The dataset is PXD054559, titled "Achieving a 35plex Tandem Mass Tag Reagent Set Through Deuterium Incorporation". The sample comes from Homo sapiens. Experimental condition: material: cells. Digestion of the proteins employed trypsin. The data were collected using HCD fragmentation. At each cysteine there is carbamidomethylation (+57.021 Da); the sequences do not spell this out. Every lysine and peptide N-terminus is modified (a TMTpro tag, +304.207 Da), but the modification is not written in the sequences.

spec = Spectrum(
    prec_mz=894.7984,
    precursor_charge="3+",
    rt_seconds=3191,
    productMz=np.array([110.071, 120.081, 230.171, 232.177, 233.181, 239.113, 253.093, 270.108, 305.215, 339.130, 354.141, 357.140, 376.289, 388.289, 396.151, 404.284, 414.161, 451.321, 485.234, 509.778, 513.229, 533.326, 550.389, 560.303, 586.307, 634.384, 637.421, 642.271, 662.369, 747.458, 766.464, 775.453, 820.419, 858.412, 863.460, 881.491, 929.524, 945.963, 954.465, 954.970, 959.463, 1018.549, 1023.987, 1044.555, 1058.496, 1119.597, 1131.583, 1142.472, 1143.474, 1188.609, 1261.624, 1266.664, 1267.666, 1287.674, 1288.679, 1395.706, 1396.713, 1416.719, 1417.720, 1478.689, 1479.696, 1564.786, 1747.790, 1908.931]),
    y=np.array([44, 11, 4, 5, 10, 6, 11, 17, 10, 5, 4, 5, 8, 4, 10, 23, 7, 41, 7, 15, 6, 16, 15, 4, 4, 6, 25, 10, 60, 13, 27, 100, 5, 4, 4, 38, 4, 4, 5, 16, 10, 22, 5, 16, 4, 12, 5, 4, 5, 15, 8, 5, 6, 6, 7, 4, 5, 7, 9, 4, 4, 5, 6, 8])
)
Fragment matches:
- b4, 775.45
- b3, 662.37
- Imm-H, 110.07
- y1, 451.32
- y5, 881.49
- y4, 766.46
- y3, 637.42
- b1, 404.28
- y6, 1018.55
- int(PGD), 270.11
- b2, 533.33
- b7, 1044.56
- y6 2+, 509.78
- b9, 1188.61
- y2, 550.39
- a4, 747.46
- y7, 1119.60
- Imm-F, 120.08
- int(HD), 253.09
- tag ion, 305.22
- b11 iso1, 1417.72
- a1, 376.29
- b11, 1416.72
- int(PGDSG), 414.16
- b10 iso1, 1288.68
- int(TH), 239.11
- y8 iso1, 1267.67
- int(PGDSGV), 513.23
- b10, 1287.67
- y8, 1266.66
- y9 iso1, 1396.71
- y15 2+, 954.47
- int(PGDS), 357.14
- b8, 1131.58
- y7 2+, 560.30
- int(THD), 354.14
- y15-NH3 2+, 945.96
- b6, 929.52
- y9, 1395.71
Suggested sequence: VEELPGDSGVEFTHDESVK (confidence 0.99)
Modified residues: only the fixed ones | Chemical formula: C105[13C]14H186N24[15N]4O41 | Calculated mass: 2681.3681 Da | Precursor error: +1.9 ppm | Bond coverage: 17 of 18 | Protein match: F-box only protein 2 (FBXO2, Q9UK22) | Organism: Homo sapiens | Neutral mass: 2681.373 Da